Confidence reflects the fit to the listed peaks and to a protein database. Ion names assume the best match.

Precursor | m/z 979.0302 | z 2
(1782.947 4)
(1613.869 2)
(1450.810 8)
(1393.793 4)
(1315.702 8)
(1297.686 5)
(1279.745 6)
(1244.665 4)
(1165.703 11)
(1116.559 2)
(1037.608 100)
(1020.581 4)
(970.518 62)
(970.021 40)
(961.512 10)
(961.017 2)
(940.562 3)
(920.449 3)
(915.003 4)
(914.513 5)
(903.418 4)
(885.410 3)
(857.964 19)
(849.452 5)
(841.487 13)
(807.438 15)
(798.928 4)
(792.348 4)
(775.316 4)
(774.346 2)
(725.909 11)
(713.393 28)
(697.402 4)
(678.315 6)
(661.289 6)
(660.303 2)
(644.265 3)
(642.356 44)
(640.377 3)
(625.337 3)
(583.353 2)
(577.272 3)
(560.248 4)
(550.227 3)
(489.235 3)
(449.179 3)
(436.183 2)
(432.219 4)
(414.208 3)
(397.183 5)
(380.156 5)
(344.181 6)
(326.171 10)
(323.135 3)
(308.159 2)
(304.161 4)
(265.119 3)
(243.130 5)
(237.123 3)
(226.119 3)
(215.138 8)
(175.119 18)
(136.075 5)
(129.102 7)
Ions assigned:
136.075,imm Y
175.119,y1
215.138,a2
237.123,int(TY-CO)
243.130,b2
265.119,int(TY)
304.161,y2
326.171,b3-H2O
344.181,b3
414.208,y3-H2O
432.219,y3
436.183,int(TYGN)
449.179,int(YGNN)
489.235,b4-H2O
583.353,y10 2+
625.337,y5-NH3
640.377,y11 2+
642.356,y5
660.303,b6-H2O
661.289,b6-NH3
678.315,b6
697.402,y12 2+
713.393,y6
725.909,y13 2+
774.346,b7-H2O
775.316,b7-NH3
792.348,b7
798.928,y14-NH3 2+
807.438,y14 2+
841.487,y7
849.452,y15-NH3 2+
857.964,y15 2+
903.418,b8-NH3
914.513,y16 2+
920.449,b8
940.562,y8
970.021,precursor-H2O 2+
970.518,precursor-NH3 2+
1020.581,y9-NH3
1037.608,y9
1116.559,b10
1165.703,y10
1244.665,b11
1279.745,y11
1297.686,b12-H2O
1315.702,b12
1393.793,y12
1450.810,y13
1613.869,y14
1782.947,b16
Call: EITYGNNKPVKAPLQER, almost certain, 99%
Precursor error: +1.5 ppm; Bond coverage: 15 of 16; Protein match: Acrosin (ACR, P10323); Species: Homo sapiens; Order not fixed by the main ion series: P13-L14

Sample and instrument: Sample species: Homo sapiens. Recorded for this sample: material: ejaculated spermatozoa. Digestion was done with trypsin. Precursor fragmentation: HCD.